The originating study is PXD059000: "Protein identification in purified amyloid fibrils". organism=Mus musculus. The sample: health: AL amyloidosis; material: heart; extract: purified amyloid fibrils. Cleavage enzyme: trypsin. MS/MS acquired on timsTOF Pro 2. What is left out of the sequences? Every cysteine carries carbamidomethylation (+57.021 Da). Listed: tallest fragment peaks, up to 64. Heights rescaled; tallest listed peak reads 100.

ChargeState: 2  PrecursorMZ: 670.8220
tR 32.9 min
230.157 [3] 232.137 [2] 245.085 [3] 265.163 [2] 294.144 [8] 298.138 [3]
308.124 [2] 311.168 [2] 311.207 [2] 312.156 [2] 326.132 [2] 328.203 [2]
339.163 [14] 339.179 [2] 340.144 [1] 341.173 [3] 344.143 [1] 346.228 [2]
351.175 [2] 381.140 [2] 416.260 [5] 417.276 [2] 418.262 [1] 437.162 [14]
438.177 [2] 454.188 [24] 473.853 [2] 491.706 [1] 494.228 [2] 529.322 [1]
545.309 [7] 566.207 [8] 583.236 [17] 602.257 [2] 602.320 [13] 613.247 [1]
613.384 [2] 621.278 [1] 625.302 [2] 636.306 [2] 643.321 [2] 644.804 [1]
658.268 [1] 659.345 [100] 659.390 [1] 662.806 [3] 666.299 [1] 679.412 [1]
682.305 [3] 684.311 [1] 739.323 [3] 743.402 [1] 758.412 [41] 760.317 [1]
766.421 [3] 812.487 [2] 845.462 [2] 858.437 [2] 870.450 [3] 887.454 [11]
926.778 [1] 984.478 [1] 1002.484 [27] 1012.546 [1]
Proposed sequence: (fo)-VNPDEVGGEALGR
Posterior probability: 85%
Other possibilities: nothing close
Chemical formula: C55H89N17O22
Mass error: -5.5 ppm
Explained intensity: 77%
Neutral mass: 1339.629 Da
Order taken from the database: V1-P3, A10-L11, G12-R13
Peak assignments:
* 659.345 = y7
* 758.412 = y8
* 1002.484 = y10
* 454.188 = b4
* 583.236 = b5
* 339.163 = b3
* 437.162 = b4-NH3
* 602.320 = y6
* 887.454 = y9
* 566.207 = b5-NH3
* 545.309 = y5
* 416.260 = y4
* 739.323 = b7
* 682.305 = b6
* 328.203 = y3-NH3
* 232.137 = y2
* 326.132 = internal DEV-H2O
* 311.168 = a3
* 344.143 = internal DEV
* 984.478 = y10-H2O